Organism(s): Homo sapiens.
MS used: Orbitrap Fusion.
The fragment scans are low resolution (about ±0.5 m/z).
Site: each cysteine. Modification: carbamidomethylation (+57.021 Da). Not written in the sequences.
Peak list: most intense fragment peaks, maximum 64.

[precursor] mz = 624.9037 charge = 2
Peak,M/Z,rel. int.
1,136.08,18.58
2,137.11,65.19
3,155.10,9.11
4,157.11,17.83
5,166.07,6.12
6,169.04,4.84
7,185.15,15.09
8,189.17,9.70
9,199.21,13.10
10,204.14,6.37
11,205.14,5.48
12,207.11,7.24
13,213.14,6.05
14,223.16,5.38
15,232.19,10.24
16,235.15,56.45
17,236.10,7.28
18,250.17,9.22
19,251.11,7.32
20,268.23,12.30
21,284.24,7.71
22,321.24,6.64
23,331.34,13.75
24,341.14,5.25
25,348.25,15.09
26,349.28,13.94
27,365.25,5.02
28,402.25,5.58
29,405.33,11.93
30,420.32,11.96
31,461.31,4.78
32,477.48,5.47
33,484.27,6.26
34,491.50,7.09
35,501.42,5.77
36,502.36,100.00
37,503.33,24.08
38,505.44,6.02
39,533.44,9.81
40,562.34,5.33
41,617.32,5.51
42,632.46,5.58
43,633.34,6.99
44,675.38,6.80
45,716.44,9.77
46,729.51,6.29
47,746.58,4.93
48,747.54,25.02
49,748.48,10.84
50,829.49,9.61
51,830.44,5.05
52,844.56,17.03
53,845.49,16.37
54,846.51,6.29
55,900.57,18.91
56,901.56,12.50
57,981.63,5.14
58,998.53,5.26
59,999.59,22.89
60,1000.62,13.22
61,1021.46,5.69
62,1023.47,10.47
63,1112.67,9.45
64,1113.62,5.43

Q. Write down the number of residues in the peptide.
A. 11 amino acid residues.

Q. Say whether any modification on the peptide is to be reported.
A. Yes, the peptide has a heavy SILAC label on K1 and a heavy SILAC label on K11.

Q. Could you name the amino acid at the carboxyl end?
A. Lysine (K).

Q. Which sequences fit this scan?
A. K[Label:13C(6)15N(2)]LVAIVDPHIK[Label:13C(6)15N(2)] (confident)

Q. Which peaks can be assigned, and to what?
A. y1 at 155.10, y2 at 268.23, y3 at 405.33, y4 at 502.36, y5 at 617.32, y6 at 716.44, y7 at 829.49, y8 at 900.57, y9 at 999.59, y10 at 1112.67, b2 at 250.17, b3 at 349.28, b4 at 420.32, b5 at 533.44, b6 at 632.46, b7 at 747.54, b8 at 844.56, y1-H2O at 137.11, y4-H2O at 484.27, b2-H2O at 232.19, b3-H2O at 331.34, b4-H2O at 402.25, b7-H2O at 729.51, a3 at 321.24, a5 at 505.44, y4 13C at 503.33, b7 13C at 748.48, y7 13C at 830.44, y8 13C at 901.56, y9 13C at 1000.62, y10 13C at 1113.62

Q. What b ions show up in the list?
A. b2, b3, b4, b5, b6, b7 and b8.

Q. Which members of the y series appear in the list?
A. y1, y2, y3, y4, y5, y6, y7, y8, y9 and y10.

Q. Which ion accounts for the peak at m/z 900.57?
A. The peak at m/z 900.57 comes from y8, that is, the last 8 residues (AIVDPHIK), charge 1+.